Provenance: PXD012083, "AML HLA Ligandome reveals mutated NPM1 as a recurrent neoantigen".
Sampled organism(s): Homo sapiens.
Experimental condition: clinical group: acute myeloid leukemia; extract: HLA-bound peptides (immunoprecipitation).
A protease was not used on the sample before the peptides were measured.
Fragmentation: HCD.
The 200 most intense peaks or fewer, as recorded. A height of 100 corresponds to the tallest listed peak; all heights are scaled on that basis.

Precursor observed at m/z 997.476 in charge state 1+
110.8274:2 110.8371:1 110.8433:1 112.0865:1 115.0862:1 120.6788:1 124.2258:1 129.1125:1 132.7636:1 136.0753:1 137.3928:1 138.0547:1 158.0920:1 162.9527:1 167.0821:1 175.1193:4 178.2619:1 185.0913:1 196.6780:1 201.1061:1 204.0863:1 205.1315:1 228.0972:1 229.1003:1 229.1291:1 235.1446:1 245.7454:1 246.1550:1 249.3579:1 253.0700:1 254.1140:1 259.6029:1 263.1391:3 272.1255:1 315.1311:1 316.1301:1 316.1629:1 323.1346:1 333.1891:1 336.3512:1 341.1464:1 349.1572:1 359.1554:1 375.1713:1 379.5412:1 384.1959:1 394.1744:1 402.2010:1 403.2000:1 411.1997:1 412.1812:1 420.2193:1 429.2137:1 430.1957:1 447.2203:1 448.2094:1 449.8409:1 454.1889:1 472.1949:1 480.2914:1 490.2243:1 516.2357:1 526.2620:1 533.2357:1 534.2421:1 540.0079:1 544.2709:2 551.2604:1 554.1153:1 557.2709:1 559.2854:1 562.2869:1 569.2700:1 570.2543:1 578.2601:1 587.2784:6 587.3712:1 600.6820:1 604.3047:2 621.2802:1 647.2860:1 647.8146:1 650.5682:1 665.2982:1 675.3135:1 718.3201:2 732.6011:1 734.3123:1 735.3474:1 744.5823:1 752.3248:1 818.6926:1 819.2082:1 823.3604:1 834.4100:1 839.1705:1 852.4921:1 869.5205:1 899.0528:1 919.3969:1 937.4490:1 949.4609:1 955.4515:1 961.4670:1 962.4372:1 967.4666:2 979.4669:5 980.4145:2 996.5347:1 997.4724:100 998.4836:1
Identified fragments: 112.0865 immonium R-NH3; 129.1125 immonium R; 136.0753 immonium Y; 167.0821 int PS-H2O; 175.1193 y1+; 185.0913 int PS; 201.1061 int MP-CO; 229.1003 int MP; 235.1446 a2+; 246.1550 y2+; 254.1140 int PSS-H2O; 263.1391 b2+; 272.1255 int PSS; 316.1301 int MPS; 333.1891 y3+; 359.1554 int PSSS; 394.1744 b3+; 402.2010 y4-H2O+; 403.2000 y4-NH3+; 420.2193 y4+; 430.1957 int PSSSA; 490.2243 y5-NH3+; 578.2601 b5+; 587.2784 y6-NH3+; 604.3047 y6+; 647.2860 b6-H2O+; 665.2982 b6+; 718.3201 y7-NH3+; 734.3123 b7-H2O+; 735.3474 y7+; 752.3248 b7+; 823.3604 b8+; 834.4100 y8+; 979.4669 prec-H2O+; 997.4724 prec+; 998.4836 prec+ M+1
Sequences that fit:
1. YVMPSSSAR | firm
Modifications: none
Calculated monoisotopic mass: 996.4699 Da
Explained intensity: 82%
Bond coverage: 7 of 8
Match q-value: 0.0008
From protein: G/T mismatch-specific thymine DNA glycosylase (TDG, Q13569)
Order not fixed by the main ion series: P4-S5